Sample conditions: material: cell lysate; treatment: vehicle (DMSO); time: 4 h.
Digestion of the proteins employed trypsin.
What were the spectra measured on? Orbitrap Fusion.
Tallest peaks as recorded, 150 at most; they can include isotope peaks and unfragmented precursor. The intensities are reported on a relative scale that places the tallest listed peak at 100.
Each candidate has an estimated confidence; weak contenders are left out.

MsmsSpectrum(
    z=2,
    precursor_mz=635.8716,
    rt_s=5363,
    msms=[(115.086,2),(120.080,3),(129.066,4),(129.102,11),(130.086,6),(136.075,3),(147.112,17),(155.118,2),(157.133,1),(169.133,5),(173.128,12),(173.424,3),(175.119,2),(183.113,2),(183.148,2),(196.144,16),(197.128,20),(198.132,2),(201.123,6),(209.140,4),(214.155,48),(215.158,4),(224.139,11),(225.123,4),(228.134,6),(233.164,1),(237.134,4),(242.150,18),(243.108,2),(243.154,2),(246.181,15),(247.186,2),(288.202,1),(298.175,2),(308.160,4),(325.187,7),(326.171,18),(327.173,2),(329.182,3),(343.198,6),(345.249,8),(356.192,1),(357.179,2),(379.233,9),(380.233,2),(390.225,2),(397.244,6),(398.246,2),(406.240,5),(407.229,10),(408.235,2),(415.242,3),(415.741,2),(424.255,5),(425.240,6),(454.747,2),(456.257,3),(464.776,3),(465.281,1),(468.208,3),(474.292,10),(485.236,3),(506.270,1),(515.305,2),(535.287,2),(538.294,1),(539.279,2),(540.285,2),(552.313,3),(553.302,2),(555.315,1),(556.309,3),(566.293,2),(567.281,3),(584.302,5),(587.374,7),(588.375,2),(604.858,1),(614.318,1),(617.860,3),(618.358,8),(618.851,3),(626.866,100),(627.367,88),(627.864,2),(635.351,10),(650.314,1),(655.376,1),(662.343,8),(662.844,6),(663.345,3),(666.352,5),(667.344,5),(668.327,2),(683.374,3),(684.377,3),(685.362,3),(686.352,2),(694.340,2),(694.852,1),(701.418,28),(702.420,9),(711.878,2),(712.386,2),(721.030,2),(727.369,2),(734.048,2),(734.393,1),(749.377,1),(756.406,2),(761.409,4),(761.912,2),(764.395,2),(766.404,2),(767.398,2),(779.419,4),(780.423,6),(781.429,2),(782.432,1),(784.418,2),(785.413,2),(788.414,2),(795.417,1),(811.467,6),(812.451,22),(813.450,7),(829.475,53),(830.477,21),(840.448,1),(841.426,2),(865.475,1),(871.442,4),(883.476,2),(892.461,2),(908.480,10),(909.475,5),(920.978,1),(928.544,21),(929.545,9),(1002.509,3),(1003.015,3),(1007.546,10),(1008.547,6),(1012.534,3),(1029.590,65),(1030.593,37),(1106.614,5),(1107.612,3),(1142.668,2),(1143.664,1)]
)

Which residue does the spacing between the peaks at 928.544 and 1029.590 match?
Subtraction gives 101.046, which matches the residue mass of threonine (T) (101.048).

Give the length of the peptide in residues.
11 residues.

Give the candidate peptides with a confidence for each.
QITVQNLEVVK (0.99)

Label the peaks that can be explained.
precursor-H2O²⁺ at 626.866; precursor-H2O²⁺ 13C at 627.367; y9 at 1029.590; y7 at 829.475; a2 at 214.155; y9 13C at 1030.593; y6 at 701.418; y7-NH3 at 812.451; y8 at 928.544; y7 13C at 830.477; b2 at 242.150; b3-NH3 at 326.171; y1 at 147.112; y2 at 246.181; internal TV-CO at 173.128; y1-H2O at 129.102; b2-H2O at 224.139; b8-H2O at 908.480; b9-H2O at 1007.546; y4 at 474.292; y8 13C at 929.545; y6 13C at 702.420; y3 at 345.249; b3-H2O at 325.187; y7-NH3 13C at 813.450; y5 at 587.374; b7-NH3 at 780.423; b4-NH3 at 425.240; internal TV at 201.123; b3 at 343.198; internal VQ at 228.134; y1-NH3 at 130.086; y7-H2O at 811.467; b9-H2O 13C at 1008.547; b6-NH3 at 667.344; b6-H2O at 666.352; b4-H2O at 424.255; y7-H2O²⁺ at 406.240; b10-H2O at 1106.614; b2-NH3 at 225.123; a2 13C at 215.158; b10-H2O 13C at 1107.612; y8²⁺ at 464.776; b5-H2O at 552.313; internal TVQ at 329.182; internal QNLE at 485.236; y7²⁺ at 415.242; y10 at 1142.668; b3-NH3 13C at 327.173; internal NLE at 357.179; b7-NH3 13C at 781.429; y9²⁺ at 515.305; internal QN at 243.108; precursor-H2O²⁺ 13C2 at 627.864; internal TV-H2O at 183.113; b5-NH3 at 553.302; y2 13C at 247.186; y7²⁺ 13C at 415.741; y5 13C at 588.375; b2 13C at 243.154; y8²⁺ 13C at 465.281; internal QNL at 356.192; y10 13C at 1143.664; b7-NH3 13C2 at 782.432

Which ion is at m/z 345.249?
At m/z 345.249: y3, corresponding to the last 3 residues (VVK), charge 1+.